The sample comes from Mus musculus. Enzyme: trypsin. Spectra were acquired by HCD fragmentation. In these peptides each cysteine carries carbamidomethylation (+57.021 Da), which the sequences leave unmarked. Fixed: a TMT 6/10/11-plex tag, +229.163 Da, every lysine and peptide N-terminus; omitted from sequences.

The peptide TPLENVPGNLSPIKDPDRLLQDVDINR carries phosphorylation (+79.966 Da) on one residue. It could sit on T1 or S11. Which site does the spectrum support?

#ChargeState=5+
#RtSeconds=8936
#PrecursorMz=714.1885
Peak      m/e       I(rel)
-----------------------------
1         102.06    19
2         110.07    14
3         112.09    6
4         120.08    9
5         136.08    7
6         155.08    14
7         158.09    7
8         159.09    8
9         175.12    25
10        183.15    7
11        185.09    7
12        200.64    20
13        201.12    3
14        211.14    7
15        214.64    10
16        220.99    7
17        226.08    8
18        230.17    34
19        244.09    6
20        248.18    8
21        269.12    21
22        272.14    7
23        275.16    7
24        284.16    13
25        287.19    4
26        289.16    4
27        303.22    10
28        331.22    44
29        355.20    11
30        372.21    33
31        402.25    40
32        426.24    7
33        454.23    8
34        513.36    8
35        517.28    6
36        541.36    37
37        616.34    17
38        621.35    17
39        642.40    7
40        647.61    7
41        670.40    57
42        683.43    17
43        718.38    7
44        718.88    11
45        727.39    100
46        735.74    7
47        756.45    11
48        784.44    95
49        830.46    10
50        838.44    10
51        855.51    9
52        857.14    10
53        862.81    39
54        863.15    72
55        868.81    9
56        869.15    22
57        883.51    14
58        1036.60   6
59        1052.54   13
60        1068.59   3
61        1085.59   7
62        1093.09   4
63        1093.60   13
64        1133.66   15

Placement on S11 fits b1 at 331.22, b4 at 670.40 and b5 at 784.44; placement on T1 does not. S11 carries the modification: TPLENVPGNLS[Phospho]PIKDPDRLLQDVDINR.

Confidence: very strong, 99%
Marked peaks: 727.39 -> y12++; 784.44 -> b5; 670.40 -> b4; 331.22 -> b1; 402.25 -> y3; 541.36 -> b3; 230.17 -> tag ion; 175.12 -> y1; 269.12 -> int. PGN; 102.06 -> immonium E; 683.43 -> int. PIKD; 616.34 -> y5; 621.35 -> y10++; 155.08 -> int. PG; 883.51 -> b6; 1093.60 -> b25+++; 756.45 -> a5; 718.88 -> y12-NH3++; 303.22 -> a1; 855.51 -> a6; 226.08 -> int. EN-H2O; 513.36 -> a3; 454.23 -> int. PLEN; 642.40 -> a4; 718.38 -> y12-H2O++; 1085.59 -> y9; 211.14 -> int. PL; 272.14 -> y2-NH3; 158.09 -> y1-NH3; 183.15 -> int. PL-CO; 244.09 -> int. EN; 517.28 -> y4; 112.09 -> immonium R-NH3; 289.16 -> y2